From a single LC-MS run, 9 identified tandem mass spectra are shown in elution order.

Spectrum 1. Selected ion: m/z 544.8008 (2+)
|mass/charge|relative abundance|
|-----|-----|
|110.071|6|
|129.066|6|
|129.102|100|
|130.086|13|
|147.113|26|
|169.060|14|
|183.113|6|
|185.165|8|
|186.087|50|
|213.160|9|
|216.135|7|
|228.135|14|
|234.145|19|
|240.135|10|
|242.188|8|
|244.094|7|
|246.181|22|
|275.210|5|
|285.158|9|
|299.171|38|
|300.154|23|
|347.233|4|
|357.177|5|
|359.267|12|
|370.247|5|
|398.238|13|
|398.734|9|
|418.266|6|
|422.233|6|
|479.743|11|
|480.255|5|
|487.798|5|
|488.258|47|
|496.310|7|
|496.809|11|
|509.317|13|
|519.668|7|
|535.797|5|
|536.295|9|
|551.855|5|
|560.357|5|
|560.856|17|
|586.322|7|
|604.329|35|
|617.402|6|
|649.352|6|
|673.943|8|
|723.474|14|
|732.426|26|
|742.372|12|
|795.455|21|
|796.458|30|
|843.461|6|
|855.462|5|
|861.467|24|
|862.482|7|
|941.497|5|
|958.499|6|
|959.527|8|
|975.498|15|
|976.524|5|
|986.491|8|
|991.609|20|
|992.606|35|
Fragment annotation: 147.11 y1, 234.15 y2, 347.23 y3, 418.27 y4, 604.33 y6, 732.43 y7, 861.47 y8, 488.26 y9++, 228.14 b2, 357.18 b3, 742.37 b7, 855.46 b8, 129.10 y1-H2O, 130.09 y1-NH3, 216.14 y2-H2O, 586.32 y6-H2O, 843.46 y8-H2O, 422.23 y8-H2O++, 479.74 y9-NH3++, 535.80 precursor-H2O++
Best hit: INEKGEALSK [confident]
Modifications: none
Protein: Mucin-associated surface protein (MASP) (Amuc_0866, B2UQG4)

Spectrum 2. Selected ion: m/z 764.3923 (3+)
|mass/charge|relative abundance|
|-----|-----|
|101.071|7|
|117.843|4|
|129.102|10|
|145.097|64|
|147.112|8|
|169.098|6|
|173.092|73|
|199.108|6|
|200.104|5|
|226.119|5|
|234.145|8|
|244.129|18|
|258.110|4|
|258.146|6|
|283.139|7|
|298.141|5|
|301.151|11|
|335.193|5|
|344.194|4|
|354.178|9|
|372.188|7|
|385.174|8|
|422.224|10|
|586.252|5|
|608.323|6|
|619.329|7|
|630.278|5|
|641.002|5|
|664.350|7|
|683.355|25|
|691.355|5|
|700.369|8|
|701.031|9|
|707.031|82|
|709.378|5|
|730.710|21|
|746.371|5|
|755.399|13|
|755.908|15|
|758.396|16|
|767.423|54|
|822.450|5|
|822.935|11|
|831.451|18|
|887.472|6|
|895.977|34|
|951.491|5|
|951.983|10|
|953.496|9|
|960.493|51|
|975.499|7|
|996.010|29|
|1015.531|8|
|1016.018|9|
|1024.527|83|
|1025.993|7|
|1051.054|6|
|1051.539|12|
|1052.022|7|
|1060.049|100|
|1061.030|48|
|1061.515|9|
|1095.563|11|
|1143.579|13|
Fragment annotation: 147.11 y1, 234.15 y2, 335.19 y3, 422.22 y4, 608.32 y6, 709.38 y7, 953.50 y9, 619.33 y11++, 767.42 y14++, 831.45 y15++, 895.98 y16++, 960.49 y17++, 996.01 y18++, 1024.53 y19++, 683.36 y19+++, 1060.05 y20++, 707.03 y20+++, 1095.56 y21++, 730.71 y21+++, 173.09 b2, 244.13 b3, 301.15 b4, 372.19 b5, 630.28 b7, 129.10 y1-H2O, 691.36 y7-H2O, 822.45 y15-H2O++, 822.94 y15-NH3++, 887.47 y16-NH3++, 951.49 y17-H2O++, 951.98 y17-NH3++, 1015.53 y19-H2O++, 1016.02 y19-NH3++, 1051.54 y20-NH3++, 226.12 b3-H2O, 283.14 b4-H2O, 354.18 b5-H2O, 145.10 a2, 344.19 a5, 758.40 precursor-H2O+++, 169.10 int(PA), 200.10 int(AAG), 258.11 int(EQ), 101.07 immonium Q
Best hit: TAAGAEEQPAKRQPFTSVSTSK [confident]
Modifications: none
Protein: Uncharacterized protein (Amuc_1945, B2UNP2)

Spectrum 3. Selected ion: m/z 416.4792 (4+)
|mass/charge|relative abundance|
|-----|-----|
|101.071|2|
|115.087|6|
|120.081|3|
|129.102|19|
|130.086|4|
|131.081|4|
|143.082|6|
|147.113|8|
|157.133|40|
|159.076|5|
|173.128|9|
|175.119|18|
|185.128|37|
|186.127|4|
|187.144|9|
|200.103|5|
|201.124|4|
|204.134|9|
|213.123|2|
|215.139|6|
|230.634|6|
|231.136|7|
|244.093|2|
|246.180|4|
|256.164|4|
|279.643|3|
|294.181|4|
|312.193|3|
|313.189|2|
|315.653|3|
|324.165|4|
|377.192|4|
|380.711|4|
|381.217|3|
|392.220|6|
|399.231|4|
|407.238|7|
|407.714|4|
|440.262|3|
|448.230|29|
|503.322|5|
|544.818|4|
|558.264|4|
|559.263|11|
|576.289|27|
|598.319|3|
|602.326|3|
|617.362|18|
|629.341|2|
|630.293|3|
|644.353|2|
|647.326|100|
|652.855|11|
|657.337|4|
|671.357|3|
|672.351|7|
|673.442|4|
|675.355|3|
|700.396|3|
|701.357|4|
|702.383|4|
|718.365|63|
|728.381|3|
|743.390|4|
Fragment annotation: 147.11 y1, 246.18 y2, 503.32 y4, 544.82 y10++, 602.33 y11++, 652.86 y12++, 702.38 y13++, 159.08 b2, 129.10 y1-H2O, 130.09 y1-NH3, 131.08 a2
Best hit: TGTVTDDTAKAVKEVK [fairly confident]
Modifications: none
Protein: Large ribosomal subunit protein uL1 (rplA, B2UQY5)

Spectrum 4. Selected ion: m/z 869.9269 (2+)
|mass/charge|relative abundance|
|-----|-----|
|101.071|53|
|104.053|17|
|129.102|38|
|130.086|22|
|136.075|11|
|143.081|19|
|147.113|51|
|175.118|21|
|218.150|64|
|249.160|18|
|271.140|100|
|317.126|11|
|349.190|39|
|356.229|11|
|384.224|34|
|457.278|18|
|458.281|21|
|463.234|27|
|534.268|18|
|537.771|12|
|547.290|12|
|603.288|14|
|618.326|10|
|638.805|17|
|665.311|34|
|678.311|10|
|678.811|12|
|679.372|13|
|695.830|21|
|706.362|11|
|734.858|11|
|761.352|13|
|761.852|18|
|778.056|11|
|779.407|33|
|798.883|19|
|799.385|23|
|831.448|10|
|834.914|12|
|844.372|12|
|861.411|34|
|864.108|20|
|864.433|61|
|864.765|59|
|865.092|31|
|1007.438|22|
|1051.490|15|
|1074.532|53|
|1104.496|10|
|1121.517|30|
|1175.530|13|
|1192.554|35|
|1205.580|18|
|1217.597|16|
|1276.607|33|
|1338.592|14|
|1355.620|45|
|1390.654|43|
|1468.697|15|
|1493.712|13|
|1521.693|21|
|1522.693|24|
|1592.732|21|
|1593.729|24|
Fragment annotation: 147.11 y1, 218.15 y2, 349.19 y3, 463.23 y4, 534.27 y5, 665.31 y6, 1121.52 y10, 1192.55 y11, 1355.62 y12, 678.31 y12++, 1468.70 y13, 734.86 y13++, 798.88 y14++, 143.08 b2, 271.14 b3, 384.22 b4, 547.29 b5, 618.33 b6, 831.45 b8, 1074.53 b10, 537.77 b10++, 1205.58 b11, 603.29 b11++, 1276.61 b12, 638.81 b12++, 1390.65 b13, 695.83 b13++, 1521.69 b14, 761.35 b14++, 1592.73 b15, 129.10 y1-H2O, 130.09 y1-NH3, 1104.50 y10-NH3, 1175.53 y11-NH3, 1338.59 y12-NH3, 356.23 a4, 861.41 precursor-NH3++, 317.13 int(MAN), 101.07 immonium Q, 104.05 immonium M, 136.08 immonium Y, 678.81 y12++ M+1, 761.85 b14++ M+1, 799.39 y14++ M+1, 1522.69 b14 M+1, 1593.73 b15 M+1
Best hit: AAQIYAGRQDMANMAK [confident]
Modifications: none
Protein: Tetratricopeptide TPR_2 repeat protein (Amuc_1240, B2URI0)

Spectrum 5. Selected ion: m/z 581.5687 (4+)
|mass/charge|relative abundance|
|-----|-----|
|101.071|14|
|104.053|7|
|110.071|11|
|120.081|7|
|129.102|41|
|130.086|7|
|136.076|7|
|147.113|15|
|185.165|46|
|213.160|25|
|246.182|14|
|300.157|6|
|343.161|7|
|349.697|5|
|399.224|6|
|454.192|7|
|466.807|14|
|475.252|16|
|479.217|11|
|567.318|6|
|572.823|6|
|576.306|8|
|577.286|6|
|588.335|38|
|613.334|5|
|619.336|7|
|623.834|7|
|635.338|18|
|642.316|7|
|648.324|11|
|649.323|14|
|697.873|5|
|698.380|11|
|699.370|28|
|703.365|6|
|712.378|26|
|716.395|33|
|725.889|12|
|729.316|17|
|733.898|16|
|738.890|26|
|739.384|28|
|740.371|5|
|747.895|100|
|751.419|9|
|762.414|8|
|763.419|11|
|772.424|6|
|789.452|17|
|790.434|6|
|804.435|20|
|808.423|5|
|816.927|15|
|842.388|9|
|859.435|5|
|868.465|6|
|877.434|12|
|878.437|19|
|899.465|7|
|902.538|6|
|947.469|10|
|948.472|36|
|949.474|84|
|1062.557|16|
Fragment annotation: 147.11 y1, 246.18 y2, 475.25 y4, 588.34 y5, 716.40 y6, 635.34 b11++, 712.38 b13++, 747.90 b14++, 804.44 b15++, 868.47 b16++, 129.10 y1-H2O, 130.09 y1-NH3, 698.38 y6-H2O, 699.37 y6-NH3, 349.70 y6-H2O++, 576.31 b10-NH3++, 703.37 b13-H2O++, 738.89 b14-H2O++, 739.38 b14-NH3++, 343.16 int(LND), 101.07 immonium Q, 110.07 immonium H, 120.08 immonium F
Best hit: SNGVLRKEHFTPGAIQLNDVK [fairly confident]
Modifications: none
Protein: Tyrosine--tRNA ligase (Amuc_0140, B2ULU0)
Probable co-eluting peptide: VLADLAVSDEK (2+), giving 213.16 b2, 399.22 b4, 577.29 y5, 648.32 y6, 947.47 y9

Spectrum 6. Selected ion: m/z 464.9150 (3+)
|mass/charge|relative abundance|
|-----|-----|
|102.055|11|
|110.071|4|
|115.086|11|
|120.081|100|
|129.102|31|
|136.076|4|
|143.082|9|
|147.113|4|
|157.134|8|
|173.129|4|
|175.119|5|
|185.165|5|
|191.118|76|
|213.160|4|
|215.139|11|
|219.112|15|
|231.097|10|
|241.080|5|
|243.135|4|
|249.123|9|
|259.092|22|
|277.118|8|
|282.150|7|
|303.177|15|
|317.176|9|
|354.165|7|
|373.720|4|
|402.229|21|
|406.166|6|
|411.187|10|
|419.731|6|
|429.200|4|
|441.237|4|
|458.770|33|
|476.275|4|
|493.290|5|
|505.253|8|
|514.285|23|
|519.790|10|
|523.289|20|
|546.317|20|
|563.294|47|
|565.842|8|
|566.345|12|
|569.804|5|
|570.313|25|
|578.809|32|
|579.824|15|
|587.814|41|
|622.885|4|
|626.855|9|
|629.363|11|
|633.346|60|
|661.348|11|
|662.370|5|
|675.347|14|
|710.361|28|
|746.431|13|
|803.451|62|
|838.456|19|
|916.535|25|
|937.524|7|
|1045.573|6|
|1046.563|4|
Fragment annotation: 147.11 y1, 546.32 y4, 633.35 y5, 317.18 y5++, 746.43 y6, 373.72 y6++, 803.45 y7, 402.23 y7++, 916.54 y8, 458.77 y8++, 1045.57 y9, 523.29 y9++, 587.81 y10++, 661.35 y11++, 441.24 y11+++, 219.11 b2, 129.10 y1-H2O, 514.29 y9-H2O++, 578.81 y10-H2O++, 191.12 a2, 215.14 int(EL-CO), 231.10 int(EE-CO), 241.08 int(EE-H2O), 243.14 int(EL), 249.12 int(FE-CO), 259.09 int(EE), 277.12 int(FE), 429.20 int(EELG), 102.06 immonium E, 120.08 immonium F
Best hit: AFEELGLSGWRK [confident]
Modifications: none
Protein: Hydroxymethylbilane synthase (Amuc_0090, B2ULP1)
Probable co-eluting peptide: AALTTVKFPGFSR (3+), giving 143.08 b2, 175.12 y1, 563.29 y5, 710.36 y6, 838.46 y7, 937.52 y8

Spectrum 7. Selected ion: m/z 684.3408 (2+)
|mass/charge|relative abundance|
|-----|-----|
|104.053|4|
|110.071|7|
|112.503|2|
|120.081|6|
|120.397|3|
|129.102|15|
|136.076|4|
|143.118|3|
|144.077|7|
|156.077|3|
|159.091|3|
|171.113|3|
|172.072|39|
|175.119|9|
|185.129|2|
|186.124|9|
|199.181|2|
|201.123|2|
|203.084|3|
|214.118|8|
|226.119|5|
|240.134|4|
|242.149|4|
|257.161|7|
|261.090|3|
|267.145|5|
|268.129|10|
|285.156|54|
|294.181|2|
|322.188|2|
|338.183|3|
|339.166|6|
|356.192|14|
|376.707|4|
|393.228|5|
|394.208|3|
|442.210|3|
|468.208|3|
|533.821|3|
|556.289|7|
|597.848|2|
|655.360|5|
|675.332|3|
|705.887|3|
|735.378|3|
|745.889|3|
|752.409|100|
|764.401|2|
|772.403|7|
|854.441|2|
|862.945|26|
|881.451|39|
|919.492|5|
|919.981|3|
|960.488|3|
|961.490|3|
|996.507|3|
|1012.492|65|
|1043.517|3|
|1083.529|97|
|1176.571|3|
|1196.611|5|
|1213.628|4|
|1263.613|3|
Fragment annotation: 175.12 y1, 322.19 y2, 393.23 y3, 556.29 y4, 655.36 y5, 752.41 y6, 376.71 y6++, 881.45 y7, 1012.49 y8, 1083.53 y9, 1196.61 y10, 172.07 b2, 285.16 b3, 356.19 b4, 735.38 y6-NH3, 267.15 b3-H2O, 268.13 b3-NH3, 338.18 b4-H2O, 339.17 b4-NH3, 144.08 a2, 257.16 a3, 675.33 precursor-H2O++, 143.12 int(GL-CO), 171.11 int(GL), 185.13 int(LA), 203.08 int(AM), 242.15 int(GLA), 261.09 int(ME), 104.05 immonium M, 120.08 immonium F, 136.08 immonium Y
Best hit: NGLAMEPVYAFR [confident]
Modifications: none
Protein: 4-hydroxy-3-methylbut-2-en-1-yl diphosphate synthase (flavodoxin) (ispG, B2UKT9)

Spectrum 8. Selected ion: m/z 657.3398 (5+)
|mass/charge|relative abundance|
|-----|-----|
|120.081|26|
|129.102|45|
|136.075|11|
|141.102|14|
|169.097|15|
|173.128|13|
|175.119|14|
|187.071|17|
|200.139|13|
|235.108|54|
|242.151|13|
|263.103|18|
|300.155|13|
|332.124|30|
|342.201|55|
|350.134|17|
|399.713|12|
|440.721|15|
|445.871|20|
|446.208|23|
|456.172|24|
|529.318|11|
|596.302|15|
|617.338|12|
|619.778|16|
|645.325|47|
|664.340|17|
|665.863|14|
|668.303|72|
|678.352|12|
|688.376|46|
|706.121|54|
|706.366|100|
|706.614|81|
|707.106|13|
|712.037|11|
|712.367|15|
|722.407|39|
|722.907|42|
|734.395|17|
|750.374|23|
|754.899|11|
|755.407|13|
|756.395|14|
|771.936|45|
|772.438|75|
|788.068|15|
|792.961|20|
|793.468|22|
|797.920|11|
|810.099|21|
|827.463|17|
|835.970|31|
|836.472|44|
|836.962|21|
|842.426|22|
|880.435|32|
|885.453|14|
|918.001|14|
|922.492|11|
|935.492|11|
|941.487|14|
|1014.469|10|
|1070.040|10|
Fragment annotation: 175.12 y1, 880.44 y7, 440.72 y7++, 619.78 y11++, 668.30 y12++, 445.87 y12+++, 617.34 b5, 688.38 b6, 754.90 b13++, 918.00 b16++, 120.08 immonium F, 136.08 immonium Y, 446.21 y12+++ M+1, 755.41 b13++ M+1
Best hit: AFRELAPFGKDIYLVNLPAGDDPDSFMKR [fairly confident]
Modifications: none
Protein: DNA primase (dnaG, B2UM01)

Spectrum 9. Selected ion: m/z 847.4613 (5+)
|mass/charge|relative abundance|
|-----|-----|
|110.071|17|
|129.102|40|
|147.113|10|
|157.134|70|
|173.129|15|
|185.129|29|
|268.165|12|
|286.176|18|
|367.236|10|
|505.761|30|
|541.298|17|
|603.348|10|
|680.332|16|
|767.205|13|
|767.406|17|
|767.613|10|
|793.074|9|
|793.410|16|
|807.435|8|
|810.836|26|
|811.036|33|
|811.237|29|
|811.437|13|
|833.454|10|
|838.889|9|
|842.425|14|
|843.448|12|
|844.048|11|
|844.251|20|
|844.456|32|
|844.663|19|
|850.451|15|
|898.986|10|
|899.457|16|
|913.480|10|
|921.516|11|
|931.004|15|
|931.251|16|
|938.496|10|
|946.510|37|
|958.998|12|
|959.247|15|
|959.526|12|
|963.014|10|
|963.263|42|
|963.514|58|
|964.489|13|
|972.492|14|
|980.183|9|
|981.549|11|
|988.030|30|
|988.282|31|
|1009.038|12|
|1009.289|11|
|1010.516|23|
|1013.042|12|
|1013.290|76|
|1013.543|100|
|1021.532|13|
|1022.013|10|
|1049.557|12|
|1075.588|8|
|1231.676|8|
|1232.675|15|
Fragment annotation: 147.11 y1, 541.30 y5, 842.43 y8, 1010.52 y10, 505.76 y10++, 680.33 y13++, 793.41 y15++, 185.13 b2, 286.18 b3, 129.10 y1-H2O, 268.17 b3-H2O, 367.24 b4-H2O, 157.13 a2, 844.05 precursor-NH3^5, 110.07 immonium H, 844.25 precursor-NH3^5 M+1, 844.46 precursor-NH3^5 M+2, 844.66 precursor-NH3^5 M+3
Best hit: AITVEEVNKLAKEIFGKGEHLNLNILPDHPAAETPPAEK [fairly confident]
Modifications: none
Protein: Peptidase M16 domain protein (Amuc_0576, B2UPD6)

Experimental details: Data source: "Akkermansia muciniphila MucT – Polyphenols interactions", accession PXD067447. The sample originates from Akkermansia muciniphila ATCC BAA-835. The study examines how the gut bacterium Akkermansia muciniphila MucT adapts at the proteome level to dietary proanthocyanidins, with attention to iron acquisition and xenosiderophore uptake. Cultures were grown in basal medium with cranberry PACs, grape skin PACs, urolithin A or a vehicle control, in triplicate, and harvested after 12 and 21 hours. Conditions of this sample: strain: MucT (ATCC BAA-835); material: cells; medium: basal medium; treatment: vehicle control; time: 21 h. Proteins were proteolysed with trypsin. Acquisition details: instrument Orbitrap Exploris 480, fragmentation HCD.